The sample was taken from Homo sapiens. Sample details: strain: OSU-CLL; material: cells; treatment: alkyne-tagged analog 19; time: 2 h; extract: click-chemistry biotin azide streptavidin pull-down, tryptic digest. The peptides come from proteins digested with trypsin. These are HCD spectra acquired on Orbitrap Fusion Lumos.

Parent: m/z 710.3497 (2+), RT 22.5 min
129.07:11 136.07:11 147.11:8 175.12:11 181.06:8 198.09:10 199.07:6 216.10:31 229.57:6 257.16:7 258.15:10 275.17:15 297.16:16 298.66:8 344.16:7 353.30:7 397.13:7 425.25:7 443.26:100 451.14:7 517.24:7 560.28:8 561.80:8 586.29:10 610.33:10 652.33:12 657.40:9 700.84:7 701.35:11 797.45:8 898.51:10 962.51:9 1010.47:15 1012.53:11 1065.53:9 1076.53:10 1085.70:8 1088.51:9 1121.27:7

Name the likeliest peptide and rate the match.
TNQNTGM(ox)TLPAQK (prob. 0.99)

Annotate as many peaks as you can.
147.11	y1
198.09	b2-H2O
199.07	b2-NH3
216.10	b2
257.16	y2-H2O
258.15	y2-NH3
275.17	y2
297.16	internal PAQ
344.16	b3
425.25	y4-H2O
443.26	y4
657.40	y6
701.35	precursor-H2O^2
797.45	y8-CH4SO
962.51	y9
1076.53	y10